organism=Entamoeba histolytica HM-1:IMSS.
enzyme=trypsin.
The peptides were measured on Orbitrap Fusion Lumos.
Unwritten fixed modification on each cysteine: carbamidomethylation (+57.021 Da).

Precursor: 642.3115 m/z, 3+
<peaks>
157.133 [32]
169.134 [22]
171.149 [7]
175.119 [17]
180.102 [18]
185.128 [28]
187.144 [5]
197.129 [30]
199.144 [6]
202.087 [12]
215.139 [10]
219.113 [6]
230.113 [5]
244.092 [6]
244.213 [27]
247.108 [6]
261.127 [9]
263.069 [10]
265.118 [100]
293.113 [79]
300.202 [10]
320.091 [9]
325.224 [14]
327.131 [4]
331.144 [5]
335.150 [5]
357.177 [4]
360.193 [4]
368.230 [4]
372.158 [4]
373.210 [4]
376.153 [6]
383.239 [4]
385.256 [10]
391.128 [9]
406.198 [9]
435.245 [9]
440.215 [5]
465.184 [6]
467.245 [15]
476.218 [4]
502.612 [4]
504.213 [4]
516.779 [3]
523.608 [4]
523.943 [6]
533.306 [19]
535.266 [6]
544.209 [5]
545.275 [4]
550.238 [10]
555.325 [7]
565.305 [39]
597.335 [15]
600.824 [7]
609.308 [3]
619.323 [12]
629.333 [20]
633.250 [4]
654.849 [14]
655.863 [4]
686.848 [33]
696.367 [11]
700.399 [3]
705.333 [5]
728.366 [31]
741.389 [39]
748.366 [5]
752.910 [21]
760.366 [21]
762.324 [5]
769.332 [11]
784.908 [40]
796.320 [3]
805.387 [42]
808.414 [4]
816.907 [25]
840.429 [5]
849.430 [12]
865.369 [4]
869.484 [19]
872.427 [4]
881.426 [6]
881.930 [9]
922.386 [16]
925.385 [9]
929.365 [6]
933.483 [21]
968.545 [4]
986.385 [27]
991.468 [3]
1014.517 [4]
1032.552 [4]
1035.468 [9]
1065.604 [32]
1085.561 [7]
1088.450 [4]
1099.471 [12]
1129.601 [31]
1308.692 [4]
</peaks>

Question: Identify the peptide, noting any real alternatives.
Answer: YELM[Oxidation]DGAPVKGESM[Oxidation]PIR, probability 99%

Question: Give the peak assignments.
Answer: y1+ = 175.119 | y3+ = 385.256 | y5+ = 619.323 | y6+ = 748.366 | y7+ = 805.387 | y8+ = 933.483 | y8++ = 467.245 | y9+ = 1032.552 | y9++ = 516.779 | y10+ = 1129.601 | y10++ = 565.305 | y11++ = 600.824 | y12++ = 629.333 | y13++ = 686.848 | y14++ = 760.366 | y15++ = 816.907 | y16++ = 881.426 | b2+ = 293.113 | b3+ = 406.198 | b7+ = 796.320 | y3-NH3+ = 368.230 | y5-CH4SO+ = 555.325 | y7-CH4SO+ = 741.389 | y8-CH4SO+ = 869.484 | y8-CH4SO++ = 435.245 | y9-CH4SO+ = 968.545 | y10-CH4SO+ = 1065.604 | y10-CH4SO++ = 533.306 | y12-CH4SO++ = 597.335 | y13-CH4SO+ = 1308.692 | y13-CH4SO++ = 654.849 | y14-CH4SO++ = 728.366 | y15-CH4SO++ = 784.908 | y16-CH4SO++ = 849.430 | y16-H2O++ = 872.427 | b14-NH3++ = 762.324 | a2+ = 265.118 | DGA internal = 244.092 | M[Oxidation]DG internal = 320.091 | PVK internal = 325.224 | LM[Oxidation]D internal = 376.153 | M[Oxidation]DGA internal = 391.128 | y16++ isotope = 881.930

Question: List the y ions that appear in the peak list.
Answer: y1, y3, y5, y6, y7, y8, y9, y10, y11, y12, y13, y14, y15 and y16.

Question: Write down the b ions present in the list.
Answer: b2, b3 and b7.